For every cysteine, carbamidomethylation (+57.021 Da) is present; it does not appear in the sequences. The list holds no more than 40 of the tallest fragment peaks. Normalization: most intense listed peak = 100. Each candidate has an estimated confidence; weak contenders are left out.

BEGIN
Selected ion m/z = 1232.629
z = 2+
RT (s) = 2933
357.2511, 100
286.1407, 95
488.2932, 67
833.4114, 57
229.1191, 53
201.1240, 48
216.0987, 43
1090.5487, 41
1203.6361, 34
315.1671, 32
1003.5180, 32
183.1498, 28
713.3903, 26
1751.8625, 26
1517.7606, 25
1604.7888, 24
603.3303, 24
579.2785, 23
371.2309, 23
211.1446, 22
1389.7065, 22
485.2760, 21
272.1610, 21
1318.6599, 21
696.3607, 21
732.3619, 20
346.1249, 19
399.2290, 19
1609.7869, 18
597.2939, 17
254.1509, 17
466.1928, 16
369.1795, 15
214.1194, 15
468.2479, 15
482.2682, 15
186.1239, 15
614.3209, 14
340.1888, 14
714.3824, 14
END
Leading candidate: DLGITNVFSGAADLSGITEDMPLK (99%)
PTMs: none | Chemical formula: C107H174N26O38S | Cleavages seen: 16 of 23 | Source protein: Serine proteinase inhibitor A3K (SERPINA3K, P22323) | Organism: Cavia porcellus | Observed mass: 2463.243 Da | Order taken from the database: D1-L2, T5-N6, G10-A11, G16-I17, E19-D20, P22-K24
Matched peaks: 183.1498 -> int. PL-CO | 186.1239 -> int. NV-CO | 201.1240 -> a2 | 211.1446 -> int. PL | 214.1194 -> int. NV | 216.0987 -> int. TN | 229.1191 -> b2 | 254.1509 -> int. GIT-H2O | 272.1610 -> int. GIT | 286.1407 -> b3 | 315.1671 -> int. TNV | 346.1249 -> int. TED | 357.2511 -> y3 | 371.2309 -> a4 | 399.2290 -> b4 | 482.2682 -> b5-H2O | 488.2932 -> y4 | 597.2939 -> b6-NH3 | 614.3209 -> b6 | 696.3607 -> b7-NH3 | 713.3903 -> b7 | 732.3619 -> y6 | 833.4114 -> y7 | 1003.5180 -> y9 | 1090.5487 -> y10 | 1203.6361 -> y11 | 1318.6599 -> y12 | 1389.7065 -> y13 | 1517.7606 -> y15 | 1604.7888 -> y16 | 1751.8625 -> y17

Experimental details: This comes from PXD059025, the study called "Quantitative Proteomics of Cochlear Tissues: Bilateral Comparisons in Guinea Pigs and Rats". The study covers Rattus norvegicus and Cavia porcellus. Sample conditions: run type: fraction series; material: cochlea (whole tissue); health: healthy; extract: SDS-PAGE in-gel trypsin digest; fraction: gel slice 4. Protease for the digest: trypsin. The peptide ions were fragmented by HCD; the mass spectrometer was Q Exactive.